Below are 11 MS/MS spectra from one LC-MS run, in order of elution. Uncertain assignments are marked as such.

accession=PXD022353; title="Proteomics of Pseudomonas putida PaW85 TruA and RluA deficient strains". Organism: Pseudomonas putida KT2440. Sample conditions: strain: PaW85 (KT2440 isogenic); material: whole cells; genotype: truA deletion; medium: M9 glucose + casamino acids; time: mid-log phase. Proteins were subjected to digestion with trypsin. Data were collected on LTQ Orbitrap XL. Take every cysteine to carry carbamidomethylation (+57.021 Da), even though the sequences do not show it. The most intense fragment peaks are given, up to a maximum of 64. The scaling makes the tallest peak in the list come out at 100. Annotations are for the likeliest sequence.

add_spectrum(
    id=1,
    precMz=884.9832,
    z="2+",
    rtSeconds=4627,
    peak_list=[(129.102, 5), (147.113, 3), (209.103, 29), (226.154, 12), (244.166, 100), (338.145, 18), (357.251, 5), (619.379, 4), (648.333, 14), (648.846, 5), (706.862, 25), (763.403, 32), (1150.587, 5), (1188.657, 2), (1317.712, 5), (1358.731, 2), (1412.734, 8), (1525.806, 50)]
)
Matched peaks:
129.102 y1-H2O
147.113 y1
209.103 b2
226.154 y2-H2O
244.166 y2
338.145 b3
357.251 y3
619.379 y5
706.862 b13^2
763.403 b14^2
1150.587 b11
1525.806 b14
Likeliest peptide: AHEAGDKVKVDYVIPK
ID confidence: fairly confident, 90%
Modified residues: none
Protein: Spermidine/putrescine ABC transporter-periplasmic subunit (spuD, Q88CJ9)

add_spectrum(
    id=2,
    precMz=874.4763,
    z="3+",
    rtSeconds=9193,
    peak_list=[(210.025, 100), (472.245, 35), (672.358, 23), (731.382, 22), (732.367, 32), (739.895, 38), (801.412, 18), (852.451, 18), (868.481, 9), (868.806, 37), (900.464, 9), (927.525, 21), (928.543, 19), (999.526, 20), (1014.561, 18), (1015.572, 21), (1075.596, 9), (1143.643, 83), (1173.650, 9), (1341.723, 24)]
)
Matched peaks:
672.358 y6
731.382 b14-NH3^2
739.895 b14^2
801.412 y7-H2O
868.481 precursor-H2O^3
868.806 precursor-NH3^3
900.464 b8
999.526 b9
1075.596 y20^2
1143.643 y10
1341.723 b13
Likeliest peptide: RSLDTPMVVLGTAHPVKFPEAVEK
ID confidence: fairly confident, 90%
Modified residues: none
Protein: Threonine synthase (thrC, Q88MU7)

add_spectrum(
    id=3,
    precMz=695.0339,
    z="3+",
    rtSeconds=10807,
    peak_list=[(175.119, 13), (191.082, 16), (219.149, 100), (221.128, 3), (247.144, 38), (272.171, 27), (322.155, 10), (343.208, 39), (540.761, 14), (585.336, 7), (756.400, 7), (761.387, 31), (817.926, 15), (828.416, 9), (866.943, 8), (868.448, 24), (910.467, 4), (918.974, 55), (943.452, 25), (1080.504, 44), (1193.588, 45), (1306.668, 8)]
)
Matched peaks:
175.119 y1
219.149 a2
247.144 b2
343.208 y3
540.761 y9^2
585.336 y5
761.387 y13^2
817.926 y14^2
828.416 y7
868.448 y15^2
910.467 b16-H2O^2
918.974 y16^2
943.452 y8
1080.504 y9
1193.588 y10
1306.668 y11
Likeliest peptide: VFTTINTILHDNELEPAR
ID confidence: leaning, 75%
Also possible: VFTTLNTILHDNELEPAR [doubtful, 25%]

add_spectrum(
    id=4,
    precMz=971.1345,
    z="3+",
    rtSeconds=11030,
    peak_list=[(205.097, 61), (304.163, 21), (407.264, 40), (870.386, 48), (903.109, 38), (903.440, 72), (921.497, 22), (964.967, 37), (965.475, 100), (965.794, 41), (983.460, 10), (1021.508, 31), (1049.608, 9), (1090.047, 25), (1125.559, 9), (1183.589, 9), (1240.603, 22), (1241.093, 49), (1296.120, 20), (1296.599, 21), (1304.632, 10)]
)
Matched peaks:
205.097 b2
304.163 b3
407.264 y3
870.386 b8
903.109 y23^3
903.440 y23^3 M+1
921.497 y8
964.967 y16^2
965.475 precursor-NH3^3
983.460 b9
1021.508 y17^2
1049.608 y9
1090.047 y18^2
1125.559 y19^2
1240.603 y21^2
1296.120 y22-NH3^2
1304.632 y22^2
Likeliest peptide: GFVQDDAHIFCTEDQVKKEAADFIK
ID confidence: fairly confident, 90%
Modified residues: only the fixed ones
Protein: Threonine--tRNA ligase (thrS, Q88K27)

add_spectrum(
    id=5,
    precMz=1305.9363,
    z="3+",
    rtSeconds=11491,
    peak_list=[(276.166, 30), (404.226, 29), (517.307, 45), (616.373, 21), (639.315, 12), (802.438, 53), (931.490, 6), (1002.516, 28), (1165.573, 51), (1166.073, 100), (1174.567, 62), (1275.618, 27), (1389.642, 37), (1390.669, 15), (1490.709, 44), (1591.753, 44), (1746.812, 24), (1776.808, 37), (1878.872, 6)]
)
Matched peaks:
276.166 y2
404.226 y3
517.307 y4
616.373 y5
639.315 b5
802.438 y7
931.490 y8
1002.516 y9
1746.812 b15
Likeliest peptide: FSQYLLDSDKGYETVMQM[Oxidation]GQTTSTADAEGEVLQTR
ID confidence: tentative, 60%
Also possible: FSQYLLDSDKGYETVM[Oxidation]QMGQTTSTADAEGEVLQTR [doubtful, 30%]
Protein: tRNA pseudouridine synthase B (truB, A0A6I6XTM8)

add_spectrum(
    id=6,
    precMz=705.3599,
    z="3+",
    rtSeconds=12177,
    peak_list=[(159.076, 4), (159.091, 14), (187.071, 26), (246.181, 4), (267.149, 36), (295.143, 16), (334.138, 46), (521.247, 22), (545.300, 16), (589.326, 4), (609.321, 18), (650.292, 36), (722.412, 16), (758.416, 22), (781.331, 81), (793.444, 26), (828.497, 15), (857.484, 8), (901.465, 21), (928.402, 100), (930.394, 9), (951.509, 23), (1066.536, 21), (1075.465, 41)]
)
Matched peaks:
159.091 Imm-W
246.181 y2
589.326 b4
609.321 y5
722.412 y6
793.444 y7
901.465 b7
951.509 y9
1066.536 y10
Likeliest peptide: WFRVPSQFDGTALSFEVK
ID confidence: fairly confident, 90%
Modified residues: none
Protein: Peptidase M14 domain-containing protein (PP_2364, Q88KC6)
Another precursor seems to contribute: GEFFFMEMNTR [z=2] - b2 187.071, b3 334.138, y4 521.247, y5 650.292, y6 781.331, y7 928.402, y8 1075.465

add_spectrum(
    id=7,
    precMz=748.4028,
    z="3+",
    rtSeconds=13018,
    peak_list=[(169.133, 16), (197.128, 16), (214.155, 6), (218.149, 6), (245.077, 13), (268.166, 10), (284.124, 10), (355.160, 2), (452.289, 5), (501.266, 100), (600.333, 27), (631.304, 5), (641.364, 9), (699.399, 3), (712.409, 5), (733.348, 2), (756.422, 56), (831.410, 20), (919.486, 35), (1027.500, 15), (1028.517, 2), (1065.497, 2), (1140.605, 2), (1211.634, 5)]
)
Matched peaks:
169.133 internal-PV-CO
197.128 internal-PV
218.149 y2
245.077 internal-DE
268.166 internal-APV
284.124 internal-PAD
355.160 internal-PADA
452.289 b5
501.266 y5
600.333 y6
631.304 internal-PLYAAD
641.364 internal-PVAPLY
699.399 y7
756.422 y8
919.486 y9
1211.634 b12
Likeliest peptide: LAPVAPLYAADELYGVVPADAK
ID confidence: fairly confident, 90%
Modified residues: none
Protein: Methylcrotonyl-CoA carboxylase biotin-containing subunit beta (mccB, Q88FM4)

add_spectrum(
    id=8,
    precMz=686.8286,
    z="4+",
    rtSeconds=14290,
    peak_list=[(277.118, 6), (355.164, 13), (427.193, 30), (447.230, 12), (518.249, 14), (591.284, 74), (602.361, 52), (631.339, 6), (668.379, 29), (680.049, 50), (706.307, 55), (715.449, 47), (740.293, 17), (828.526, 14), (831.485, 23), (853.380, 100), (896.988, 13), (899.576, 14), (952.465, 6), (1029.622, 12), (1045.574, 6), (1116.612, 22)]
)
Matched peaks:
355.164 b4-H2O
427.193 y8^2
447.230 y4
591.284 y6
706.307 y7
853.380 y8
Likeliest peptide: ETAALGAWLIHYSTDYVFDGSGSQR
ID confidence: tentative, 60%

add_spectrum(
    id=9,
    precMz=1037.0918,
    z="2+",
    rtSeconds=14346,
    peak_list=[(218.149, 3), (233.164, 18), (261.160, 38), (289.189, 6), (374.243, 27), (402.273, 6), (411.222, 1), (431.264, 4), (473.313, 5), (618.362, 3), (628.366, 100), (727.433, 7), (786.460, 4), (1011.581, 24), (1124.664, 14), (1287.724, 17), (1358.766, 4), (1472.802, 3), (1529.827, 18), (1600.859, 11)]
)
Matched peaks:
218.149 y2
233.164 a2
261.160 b2
289.189 y3
374.243 b3
402.273 y4
411.222 internal-PELA
473.313 b4
628.366 y6
727.433 y7
786.460 b8
1011.581 y10
1124.664 y11
1287.724 y12
1358.766 y13
1472.802 y14
1529.827 y15
1600.859 y16
Likeliest peptide: FIIVAGNAYLGNLVPELAAK
ID confidence: confident, 99%
Modified residues: none
Protein: Gamma-glutamylputrescine oxidase (puuB, Q88K44)

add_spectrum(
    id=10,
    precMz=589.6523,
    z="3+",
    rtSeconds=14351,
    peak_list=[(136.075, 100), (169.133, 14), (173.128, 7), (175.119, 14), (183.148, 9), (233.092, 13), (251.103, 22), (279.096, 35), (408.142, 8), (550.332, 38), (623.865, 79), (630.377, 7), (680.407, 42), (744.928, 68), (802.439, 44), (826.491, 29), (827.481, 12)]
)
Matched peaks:
136.075 Imm-Y
175.119 y1
251.103 a2
279.096 b2
408.142 b3
550.332 y9^2
623.865 y10^2
680.407 y11^2
744.928 y12^2
802.439 y13^2
Likeliest peptide: YDELFTLIQAELRR
ID confidence: fairly confident, 90%
Modified residues: none
Protein: Cell division protein FtsA (ftsA, Q88N72)

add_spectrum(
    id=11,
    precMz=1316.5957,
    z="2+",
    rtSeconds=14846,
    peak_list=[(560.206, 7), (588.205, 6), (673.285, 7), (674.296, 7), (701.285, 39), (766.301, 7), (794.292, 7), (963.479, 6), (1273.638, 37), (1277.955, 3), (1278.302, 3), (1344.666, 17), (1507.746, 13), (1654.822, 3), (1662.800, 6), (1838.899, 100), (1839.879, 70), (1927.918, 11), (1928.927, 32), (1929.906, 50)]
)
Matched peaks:
766.301 a7
794.292 b7
1273.638 y11
1344.666 y12
1507.746 y13
1654.822 y14
1838.899 y16
Likeliest peptide: FDAGCGWPSFYAPIEDSAMIEIR
ID confidence: tentative, 60%